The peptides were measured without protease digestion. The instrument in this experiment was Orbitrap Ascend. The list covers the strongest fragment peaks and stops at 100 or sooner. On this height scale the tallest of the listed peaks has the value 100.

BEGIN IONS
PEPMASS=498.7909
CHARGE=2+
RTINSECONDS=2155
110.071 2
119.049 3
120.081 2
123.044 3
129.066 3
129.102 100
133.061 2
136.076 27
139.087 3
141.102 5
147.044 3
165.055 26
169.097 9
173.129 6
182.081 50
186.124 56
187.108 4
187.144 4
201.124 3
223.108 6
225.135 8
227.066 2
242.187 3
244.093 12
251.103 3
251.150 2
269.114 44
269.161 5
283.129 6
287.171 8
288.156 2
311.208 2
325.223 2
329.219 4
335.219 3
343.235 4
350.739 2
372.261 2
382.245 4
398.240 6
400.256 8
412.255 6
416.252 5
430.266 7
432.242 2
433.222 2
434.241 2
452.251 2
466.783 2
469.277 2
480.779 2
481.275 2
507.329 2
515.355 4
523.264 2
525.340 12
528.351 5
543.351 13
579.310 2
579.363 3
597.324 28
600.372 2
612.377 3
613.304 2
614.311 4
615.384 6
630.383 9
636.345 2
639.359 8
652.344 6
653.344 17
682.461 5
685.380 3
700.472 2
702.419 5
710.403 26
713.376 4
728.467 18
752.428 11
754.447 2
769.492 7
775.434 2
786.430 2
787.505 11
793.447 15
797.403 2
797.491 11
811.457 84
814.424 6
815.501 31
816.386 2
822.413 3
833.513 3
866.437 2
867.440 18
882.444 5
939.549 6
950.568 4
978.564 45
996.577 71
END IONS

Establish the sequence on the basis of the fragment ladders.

Converting the precursor at m/z 498.7909 (2+) to neutral mass gives 995.567 Da.

y series, read from the C-terminus, beginning at water plus a proton (19.018):
y1 182.081: +163.063 = Y
y2 269.114: +87.033 = S
y? 597.324: +328.210 = an unread stretch
y? 710.403: +113.079 = L/I
y? 811.457: +101.054 = T
y? 939.549: +128.092 = K
Subtracting the last y ion from MH+: 57.03 = G

b ladder, starting at 1.007 for a proton, read from the N-terminus:
b2 186.124: +185.117 = a gap that could be G + K
b3 287.171: +101.047 = T
b4 400.256: +113.085 = L/I
b5 528.351: +128.095 = K
b6 615.384: +87.033 = S
b7 728.467: +113.083 = L/I
b8 815.501: +87.034 = S
Between the last b ion and the whole peptide (MH+ - H2O): 163.06 = Y

The peptide assignment is GKTIKSISY, for which the calculated mass is 995.565 Da. These steps cannot tell L from I.

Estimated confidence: almost certain
Peaks accounted for: y1 182.081; y2 269.114; y5 597.324; y6 710.403; y7 811.457; y8 939.549; b2 186.124; b3 287.171; b4 400.256; b5 528.351; b6 615.384; b7 728.467; b8 815.501; y2-H2O 251.103; y5-H2O 579.310; y7-H2O 793.447; b2-NH3 169.097; b3-H2O 269.161; b4-H2O 382.245; b8-H2O 797.491; a4 372.261; a7 700.472; a8 787.505; precursor 996.577; internal SI-CO 173.129; internal SI 201.124; internal IK 242.187; internal SIS 288.156; internal IKS-H2O 311.208; internal KTI-H2O 325.223; internal IKS 329.219; internal KTI 343.235; internal KSIS 416.252; internal TIKS 430.266; imm. Y 136.076
Another precursor seems to contribute: GADVNRVTY [z=2] - b2 129.066; b3 244.093; y2 283.129; b6 613.304; y5 652.344; y7 866.437